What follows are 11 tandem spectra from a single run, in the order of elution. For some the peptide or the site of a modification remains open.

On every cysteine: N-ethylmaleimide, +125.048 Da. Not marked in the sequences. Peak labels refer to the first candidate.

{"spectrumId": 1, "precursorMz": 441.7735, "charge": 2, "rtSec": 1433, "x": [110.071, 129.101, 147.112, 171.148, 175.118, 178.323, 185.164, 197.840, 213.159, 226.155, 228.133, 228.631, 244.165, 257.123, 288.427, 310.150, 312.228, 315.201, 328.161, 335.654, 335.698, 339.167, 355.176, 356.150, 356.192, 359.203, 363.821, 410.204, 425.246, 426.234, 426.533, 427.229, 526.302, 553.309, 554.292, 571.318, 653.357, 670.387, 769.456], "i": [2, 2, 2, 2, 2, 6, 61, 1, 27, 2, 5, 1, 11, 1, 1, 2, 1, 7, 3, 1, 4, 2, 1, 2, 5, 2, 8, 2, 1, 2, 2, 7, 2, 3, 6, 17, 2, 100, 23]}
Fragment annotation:
| m/z | ion |
|---|---|
| 147.112 | y1+ |
| 244.165 | y2+ |
| 315.201 | y3+ |
| 571.318 | y5+ |
| 670.387 | y6+ |
| 335.698 | y6++ |
| 769.456 | y7+ |
| 213.159 | b2+ |
| 312.228 | b3+ |
| 129.101 | y1-H2O+ |
| 226.155 | y2-H2O+ |
| 425.246 | y4-H2O+ |
| 426.234 | y4-NH3+ |
| 554.292 | y5-NH3+ |
| 653.357 | y6-NH3+ |
| 185.164 | a2+ |
| 228.133 | int(VQ) |
| 257.123 | int(QQ) |
| 328.161 | int(QQA) |
| 356.192 | int(VQQ) |
| 427.229 | int(VQQA) |
Top hit: IVVQQAPK (confidence 99%)
Error: -1.1 ppm; Matched intensity: 87%; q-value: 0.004

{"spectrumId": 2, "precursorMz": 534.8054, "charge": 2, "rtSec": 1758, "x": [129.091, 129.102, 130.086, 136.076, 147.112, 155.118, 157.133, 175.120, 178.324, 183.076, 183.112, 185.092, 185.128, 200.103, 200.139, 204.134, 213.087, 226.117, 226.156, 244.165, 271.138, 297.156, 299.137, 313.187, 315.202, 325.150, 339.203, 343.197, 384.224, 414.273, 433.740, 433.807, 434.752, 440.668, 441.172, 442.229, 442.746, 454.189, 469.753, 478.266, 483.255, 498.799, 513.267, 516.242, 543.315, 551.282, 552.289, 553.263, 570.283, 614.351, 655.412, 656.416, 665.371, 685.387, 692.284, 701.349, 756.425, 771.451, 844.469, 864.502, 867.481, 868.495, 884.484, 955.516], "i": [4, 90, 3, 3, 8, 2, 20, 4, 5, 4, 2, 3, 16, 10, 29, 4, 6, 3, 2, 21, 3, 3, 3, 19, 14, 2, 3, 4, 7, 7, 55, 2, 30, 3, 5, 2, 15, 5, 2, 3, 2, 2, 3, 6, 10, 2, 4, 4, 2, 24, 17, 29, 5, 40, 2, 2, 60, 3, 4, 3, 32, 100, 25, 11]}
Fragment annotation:
| m/z | ion |
|---|---|
| 147.112 | y1+ |
| 244.165 | y2+ |
| 315.202 | y3+ |
| 414.273 | y4+ |
| 543.315 | y5+ |
| 614.351 | y6+ |
| 685.387 | y7+ |
| 343.197 | y7++ |
| 756.425 | y8+ |
| 884.484 | y9+ |
| 442.746 | y9++ |
| 955.516 | y10+ |
| 478.266 | y10++ |
| 185.128 | b2+ |
| 313.187 | b3+ |
| 384.224 | b4+ |
| 129.102 | y1-H2O+ |
| 130.086 | y1-NH3+ |
| 226.156 | y2-H2O+ |
| 433.740 | y9-H2O++ |
| 469.753 | y10-NH3++ |
| 157.133 | a2+ |
| 200.103 | int(AQ) |
| 271.138 | int(AQA) |
Top hit: LAQAAAEVAPK (confidence 99%)
Error: -1.2 ppm; Matched intensity: 57%; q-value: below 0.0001

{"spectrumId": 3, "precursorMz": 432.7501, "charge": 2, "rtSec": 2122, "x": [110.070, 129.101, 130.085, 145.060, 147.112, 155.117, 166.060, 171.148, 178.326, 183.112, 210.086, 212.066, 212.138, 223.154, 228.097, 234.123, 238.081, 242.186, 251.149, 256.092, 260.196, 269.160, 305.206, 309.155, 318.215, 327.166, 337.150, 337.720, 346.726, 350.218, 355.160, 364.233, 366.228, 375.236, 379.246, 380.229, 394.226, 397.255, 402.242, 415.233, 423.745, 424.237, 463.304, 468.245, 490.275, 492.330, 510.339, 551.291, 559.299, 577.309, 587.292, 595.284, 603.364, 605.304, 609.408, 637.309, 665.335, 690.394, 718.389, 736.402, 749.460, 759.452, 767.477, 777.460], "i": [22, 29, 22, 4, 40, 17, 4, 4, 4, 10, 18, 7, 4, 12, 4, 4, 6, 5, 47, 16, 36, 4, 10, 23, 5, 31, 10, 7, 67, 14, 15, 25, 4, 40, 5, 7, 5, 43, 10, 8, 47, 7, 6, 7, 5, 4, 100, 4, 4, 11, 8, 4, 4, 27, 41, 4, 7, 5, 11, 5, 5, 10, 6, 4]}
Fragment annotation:
| m/z | ion |
|---|---|
| 147.112 | y1+ |
| 260.196 | y2+ |
| 397.255 | y3+ |
| 510.339 | y4+ |
| 609.408 | y5+ |
| 305.206 | y5++ |
| 346.726 | y6++ |
| 749.460 | y7+ |
| 375.236 | y7++ |
| 256.092 | b3+ |
| 355.160 | b4+ |
| 468.245 | b5+ |
| 605.304 | b6+ |
| 718.389 | b7+ |
| 129.101 | y1-H2O+ |
| 130.085 | y1-NH3+ |
| 242.186 | y2-H2O+ |
| 379.246 | y3-H2O+ |
| 380.229 | y3-NH3+ |
| 492.330 | y4-H2O+ |
| 337.720 | y6-H2O++ |
| 366.228 | y7-H2O++ |
| 238.081 | b3-H2O+ |
| 337.150 | b4-H2O+ |
| 587.292 | b6-H2O+ |
| 145.060 | a2+ |
| 228.097 | a3+ |
| 327.166 | a4+ |
| 577.309 | a6+ |
| 690.394 | a7+ |
| 423.745 | precursor-H2O++ |
| 424.237 | precursor-NH3++ |
| 155.117 | int(T[-18.0106]V-CO) |
| 183.112 | int(T[-18.0106]V) |
| 223.154 | int(LH-CO) |
| 251.149 | int(LH) |
| 350.218 | int(VLH) |
| 364.233 | int(LHL) |
| 463.304 | int(VLHL) |
| 110.070 | H immonium |
Top hit: DGT[-18.0106]VLHLK (confidence 85%)
Error: -1.0 ppm; Matched intensity: 84%; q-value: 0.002

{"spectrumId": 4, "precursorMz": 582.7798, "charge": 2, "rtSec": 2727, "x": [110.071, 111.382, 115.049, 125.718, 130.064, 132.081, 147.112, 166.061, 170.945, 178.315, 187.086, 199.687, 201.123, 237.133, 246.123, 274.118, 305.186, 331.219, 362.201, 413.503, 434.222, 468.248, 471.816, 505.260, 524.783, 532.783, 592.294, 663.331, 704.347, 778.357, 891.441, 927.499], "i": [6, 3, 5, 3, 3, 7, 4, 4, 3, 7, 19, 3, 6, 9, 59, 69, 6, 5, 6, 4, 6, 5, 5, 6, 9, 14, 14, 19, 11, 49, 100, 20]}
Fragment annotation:
| m/z | ion |
|---|---|
| 147.112 | y1+ |
| 305.186 | y3+ |
| 434.222 | y4+ |
| 505.260 | y5+ |
| 592.294 | y6+ |
| 663.331 | y7+ |
| 778.357 | y8+ |
| 891.441 | y9+ |
| 274.118 | b2+ |
| 246.123 | a2+ |
Top hit: SWLDASAEASK (confidence 99%)
Error: -0.7 ppm; Matched intensity: 68%; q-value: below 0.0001

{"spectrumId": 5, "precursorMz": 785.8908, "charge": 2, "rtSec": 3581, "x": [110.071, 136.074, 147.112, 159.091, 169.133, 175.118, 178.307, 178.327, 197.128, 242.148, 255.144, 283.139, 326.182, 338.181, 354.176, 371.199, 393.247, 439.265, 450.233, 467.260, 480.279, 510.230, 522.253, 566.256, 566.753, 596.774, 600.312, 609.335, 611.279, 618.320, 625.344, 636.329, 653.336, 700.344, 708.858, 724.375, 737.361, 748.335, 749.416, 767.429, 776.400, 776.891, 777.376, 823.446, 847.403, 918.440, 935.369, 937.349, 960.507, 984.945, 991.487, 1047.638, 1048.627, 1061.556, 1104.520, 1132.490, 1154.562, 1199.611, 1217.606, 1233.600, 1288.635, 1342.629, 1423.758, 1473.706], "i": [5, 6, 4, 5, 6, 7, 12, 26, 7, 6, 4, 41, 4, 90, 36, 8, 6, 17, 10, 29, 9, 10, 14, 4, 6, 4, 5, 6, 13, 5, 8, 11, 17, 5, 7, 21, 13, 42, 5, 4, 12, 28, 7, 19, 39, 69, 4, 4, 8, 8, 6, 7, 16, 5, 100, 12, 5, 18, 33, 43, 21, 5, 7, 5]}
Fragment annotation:
| m/z | ion |
|---|---|
| 175.118 | y1+ |
| 338.181 | y2+ |
| 510.230 | y4+ |
| 611.279 | y5+ |
| 748.335 | y6+ |
| 847.403 | y7+ |
| 918.440 | y8+ |
| 1104.520 | y9+ |
| 1217.606 | y10+ |
| 1288.635 | y11+ |
| 708.858 | y12++ |
| 1473.706 | y13+ |
| 737.361 | y13++ |
| 283.139 | b3+ |
| 354.176 | b4+ |
| 467.260 | b5+ |
| 653.336 | b6+ |
| 724.375 | b7+ |
| 823.446 | b8+ |
| 960.507 | b9+ |
| 1061.556 | b10+ |
| 1233.600 | b12+ |
| 700.344 | y12-NH3++ |
| 450.233 | b5-NH3+ |
| 255.144 | a3+ |
| 326.182 | a4+ |
| 439.265 | a5+ |
| 625.344 | a6+ |
| 776.891 | precursor-H2O++ |
| 777.376 | precursor-NH3++ |
| 110.071 | H immonium |
| 136.074 | Y immonium |
| 159.091 | W immonium |
Top hit: PGQALWAVHTGDYR (confidence 99%)
Error: -1.1 ppm; Matched intensity: 75%; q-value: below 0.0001

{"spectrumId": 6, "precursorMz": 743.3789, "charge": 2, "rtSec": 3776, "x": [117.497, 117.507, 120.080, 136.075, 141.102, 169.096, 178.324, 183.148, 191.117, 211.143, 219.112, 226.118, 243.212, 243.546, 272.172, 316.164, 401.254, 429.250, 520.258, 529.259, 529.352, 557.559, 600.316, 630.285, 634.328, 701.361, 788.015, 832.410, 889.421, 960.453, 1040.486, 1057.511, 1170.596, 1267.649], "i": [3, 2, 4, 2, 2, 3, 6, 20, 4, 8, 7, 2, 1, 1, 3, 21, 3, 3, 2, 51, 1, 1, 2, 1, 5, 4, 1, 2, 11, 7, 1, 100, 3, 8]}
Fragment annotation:
| m/z | ion |
|---|---|
| 272.172 | y2+ |
| 600.316 | y5+ |
| 701.361 | y6+ |
| 889.421 | y8+ |
| 960.453 | y9+ |
| 1057.511 | y10+ |
| 529.259 | y10++ |
| 1170.596 | y11+ |
| 1267.649 | y12+ |
| 634.328 | y12++ |
| 219.112 | b2+ |
| 316.164 | b3+ |
| 429.250 | b4+ |
| 1040.486 | y10-NH3+ |
| 520.258 | y10-H2O++ |
| 191.117 | a2+ |
| 401.254 | a4+ |
| 141.102 | int(PA-CO) |
| 169.096 | int(PA) |
| 183.148 | int(PI-CO) |
| 211.143 | int(PI) |
| 226.118 | int(QP) |
| 120.080 | F immonium |
Top hit: AFPIPAGMTAEQPR (confidence 99%)
Error: -0.9 ppm; Matched intensity: 93%; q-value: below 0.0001

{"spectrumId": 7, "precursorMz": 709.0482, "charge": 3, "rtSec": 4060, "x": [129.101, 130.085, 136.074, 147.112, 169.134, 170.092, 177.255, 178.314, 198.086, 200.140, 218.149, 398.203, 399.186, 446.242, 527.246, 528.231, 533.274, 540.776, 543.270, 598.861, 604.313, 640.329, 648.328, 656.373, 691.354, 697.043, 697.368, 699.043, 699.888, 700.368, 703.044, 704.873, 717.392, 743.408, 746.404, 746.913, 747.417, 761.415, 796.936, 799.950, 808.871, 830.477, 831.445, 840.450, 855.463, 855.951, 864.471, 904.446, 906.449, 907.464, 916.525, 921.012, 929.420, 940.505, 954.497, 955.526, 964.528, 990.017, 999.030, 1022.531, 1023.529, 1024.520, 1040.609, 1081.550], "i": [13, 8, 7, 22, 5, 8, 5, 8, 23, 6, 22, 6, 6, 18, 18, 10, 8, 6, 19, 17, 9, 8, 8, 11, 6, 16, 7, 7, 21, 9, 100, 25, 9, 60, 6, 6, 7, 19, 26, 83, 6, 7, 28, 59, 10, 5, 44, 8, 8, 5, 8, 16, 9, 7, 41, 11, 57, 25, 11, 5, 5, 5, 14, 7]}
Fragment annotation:
| m/z | ion |
|---|---|
| 147.112 | y1+ |
| 218.149 | y2+ |
| 446.242 | y4+ |
| 533.274 | y5+ |
| 604.313 | y6+ |
| 717.392 | y7+ |
| 830.477 | y8+ |
| 1040.609 | y10+ |
| 598.861 | y11++ |
| 656.373 | y12++ |
| 699.888 | y13++ |
| 743.408 | y14++ |
| 799.950 | y15++ |
| 864.471 | y16++ |
| 921.012 | y17++ |
| 964.528 | y18++ |
| 999.030 | y19++ |
| 198.086 | b2+ |
| 398.203 | b4+ |
| 527.246 | b5+ |
| 640.329 | b6+ |
| 929.420 | b9+ |
| 543.270 | b10++ |
| 648.328 | b12++ |
| 704.873 | b13++ |
| 761.415 | b14++ |
| 796.936 | b15++ |
| 840.450 | b16++ |
| 954.497 | b18++ |
| 990.017 | b19++ |
| 129.101 | y1-H2O+ |
| 130.085 | y1-NH3+ |
| 200.140 | y2-H2O+ |
| 700.368 | y7-NH3+ |
| 855.463 | y16-H2O++ |
| 855.951 | y16-NH3++ |
| 955.526 | y18-H2O++ |
| 831.445 | b16-H2O++ |
| 170.092 | a2+ |
| 703.044 | precursor-H2O+++ |
| 399.186 | int(S[-18.0106]SLE) |
Top hit: QS[-18.0106]SLELSSDRPIILASPMAK (confidence 60%) / QSS[-18.0106]LELSSDRPIILASPMAK (confidence 25%) / QSSLE[-18.0106]LSSDRPIILASPMAK (confidence 5%)

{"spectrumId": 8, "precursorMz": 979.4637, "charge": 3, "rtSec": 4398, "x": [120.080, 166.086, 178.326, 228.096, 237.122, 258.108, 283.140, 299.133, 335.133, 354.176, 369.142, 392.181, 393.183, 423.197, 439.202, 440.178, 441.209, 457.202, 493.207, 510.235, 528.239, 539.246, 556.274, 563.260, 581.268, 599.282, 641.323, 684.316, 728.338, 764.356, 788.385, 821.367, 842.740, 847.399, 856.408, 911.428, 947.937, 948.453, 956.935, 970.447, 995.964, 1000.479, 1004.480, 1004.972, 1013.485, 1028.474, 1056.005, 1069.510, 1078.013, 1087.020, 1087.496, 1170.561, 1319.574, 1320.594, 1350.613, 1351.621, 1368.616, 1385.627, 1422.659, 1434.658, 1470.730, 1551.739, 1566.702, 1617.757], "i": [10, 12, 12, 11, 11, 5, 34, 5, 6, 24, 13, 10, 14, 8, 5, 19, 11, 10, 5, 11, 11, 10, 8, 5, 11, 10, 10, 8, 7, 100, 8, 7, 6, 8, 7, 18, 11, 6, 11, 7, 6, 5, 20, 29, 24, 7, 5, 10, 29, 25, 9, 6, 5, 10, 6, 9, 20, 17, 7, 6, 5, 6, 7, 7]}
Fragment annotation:
| m/z | ion |
|---|---|
| 166.086 | y1+ |
| 237.122 | y2+ |
| 764.356 | y8+ |
| 911.428 | y9+ |
| 1551.739 | y15+ |
| 258.108 | b2+ |
| 457.202 | b4+ |
| 556.274 | b5+ |
| 856.408 | b8+ |
| 1385.627 | b13+ |
| 956.935 | b18++ |
| 1013.485 | b19++ |
| 1087.020 | b20++ |
| 1350.613 | b26++ |
| 393.183 | y4-H2O+ |
| 369.142 | b3-NH3+ |
| 439.202 | b4-H2O+ |
| 440.178 | b4-NH3+ |
| 539.246 | b5-NH3+ |
| 1368.616 | b13-NH3+ |
| 684.316 | b13-H2O++ |
| 1566.702 | b15-NH3+ |
| 847.399 | b16-H2O++ |
| 947.937 | b18-H2O++ |
| 1004.480 | b19-H2O++ |
| 1004.972 | b19-NH3++ |
| 1078.013 | b20-H2O++ |
| 283.140 | int(PGQ) |
| 354.176 | int(PGQA) |
| 441.209 | int(PGQAS) |
| 528.239 | int(PTQSN) |
| 641.323 | int(PTQSNL) |
| 120.080 | F immonium |
Top hit: QEQAVQTAFSHSAPTQSNLFPGQASSAF (confidence 90%)
Error: -1.5 ppm; Matched intensity: 70%; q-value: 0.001

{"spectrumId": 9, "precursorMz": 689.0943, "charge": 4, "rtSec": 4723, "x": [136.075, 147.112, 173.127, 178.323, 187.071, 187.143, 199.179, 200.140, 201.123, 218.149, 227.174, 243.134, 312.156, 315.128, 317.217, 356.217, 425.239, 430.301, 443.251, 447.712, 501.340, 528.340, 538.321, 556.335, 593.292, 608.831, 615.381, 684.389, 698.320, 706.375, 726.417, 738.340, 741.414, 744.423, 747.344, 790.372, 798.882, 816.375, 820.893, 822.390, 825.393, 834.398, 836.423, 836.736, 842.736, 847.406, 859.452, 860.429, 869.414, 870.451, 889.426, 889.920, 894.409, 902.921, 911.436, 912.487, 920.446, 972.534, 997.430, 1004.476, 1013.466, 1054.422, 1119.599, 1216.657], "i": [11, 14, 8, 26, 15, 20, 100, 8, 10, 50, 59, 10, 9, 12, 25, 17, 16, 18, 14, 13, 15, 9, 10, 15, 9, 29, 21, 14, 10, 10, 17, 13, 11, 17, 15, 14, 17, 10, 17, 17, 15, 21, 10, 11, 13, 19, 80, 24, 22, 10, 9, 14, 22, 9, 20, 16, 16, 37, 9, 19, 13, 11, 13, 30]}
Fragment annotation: no assignments
Top hit: none found

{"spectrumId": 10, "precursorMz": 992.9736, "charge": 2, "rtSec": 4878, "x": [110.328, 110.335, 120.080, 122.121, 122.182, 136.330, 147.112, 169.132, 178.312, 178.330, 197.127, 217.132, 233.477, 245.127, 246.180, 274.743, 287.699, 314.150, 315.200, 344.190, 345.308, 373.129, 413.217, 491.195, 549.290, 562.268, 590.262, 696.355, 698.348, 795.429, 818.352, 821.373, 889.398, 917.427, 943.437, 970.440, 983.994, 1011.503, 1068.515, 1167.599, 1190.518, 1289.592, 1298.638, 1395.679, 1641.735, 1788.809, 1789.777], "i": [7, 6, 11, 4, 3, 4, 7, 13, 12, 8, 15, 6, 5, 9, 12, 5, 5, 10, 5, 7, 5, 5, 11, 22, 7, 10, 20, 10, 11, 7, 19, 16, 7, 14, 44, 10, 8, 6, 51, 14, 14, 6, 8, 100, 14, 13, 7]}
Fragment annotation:
| m/z | ion |
|---|---|
| 147.112 | y1+ |
| 246.180 | y2+ |
| 549.290 | y5+ |
| 696.355 | y6+ |
| 795.429 | y7+ |
| 1011.503 | y9+ |
| 1068.515 | y10+ |
| 1167.599 | y11+ |
| 1298.638 | y12+ |
| 1395.679 | y13+ |
| 698.348 | y13++ |
| 120.080 | F immonium |
Top hit: VP[+15.9949]FCPMVGSEVFSSEVK via the M+2 peak (confidence 50%) / VPFCPM[+15.9949]VGSEVFSSEVK via the M+2 peak (confidence 35%)

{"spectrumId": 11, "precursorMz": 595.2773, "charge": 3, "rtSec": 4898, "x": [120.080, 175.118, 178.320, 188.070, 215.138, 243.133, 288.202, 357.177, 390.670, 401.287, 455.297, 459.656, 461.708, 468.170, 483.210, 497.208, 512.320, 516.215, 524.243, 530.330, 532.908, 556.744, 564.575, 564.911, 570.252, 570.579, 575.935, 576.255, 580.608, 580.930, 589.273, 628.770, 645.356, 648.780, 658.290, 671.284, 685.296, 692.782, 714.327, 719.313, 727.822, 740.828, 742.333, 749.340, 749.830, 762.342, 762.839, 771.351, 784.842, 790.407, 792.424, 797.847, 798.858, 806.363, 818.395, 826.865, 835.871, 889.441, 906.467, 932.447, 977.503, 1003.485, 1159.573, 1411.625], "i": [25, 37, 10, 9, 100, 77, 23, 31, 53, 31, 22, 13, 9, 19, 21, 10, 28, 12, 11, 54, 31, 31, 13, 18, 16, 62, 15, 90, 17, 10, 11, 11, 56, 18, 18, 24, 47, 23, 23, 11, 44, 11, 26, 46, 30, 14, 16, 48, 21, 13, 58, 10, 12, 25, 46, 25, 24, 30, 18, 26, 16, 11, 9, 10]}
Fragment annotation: no assignments
Top hit: none found

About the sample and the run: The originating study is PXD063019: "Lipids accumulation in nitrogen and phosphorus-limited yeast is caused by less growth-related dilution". The study's record names Yarrowia lipolytica and Rhodotorula toruloides. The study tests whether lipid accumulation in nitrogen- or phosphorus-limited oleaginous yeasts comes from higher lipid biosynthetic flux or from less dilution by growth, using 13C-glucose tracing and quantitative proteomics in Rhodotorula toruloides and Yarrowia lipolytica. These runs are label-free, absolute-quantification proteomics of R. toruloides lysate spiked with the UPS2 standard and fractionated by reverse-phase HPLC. Sample conditions: strain: IFO0880; material: cells; method: label-free data-dependent acquisition, Orbitrap Fusion Lumos. Digestion enzyme: trypsin. Fragmentation was carried out by HCD.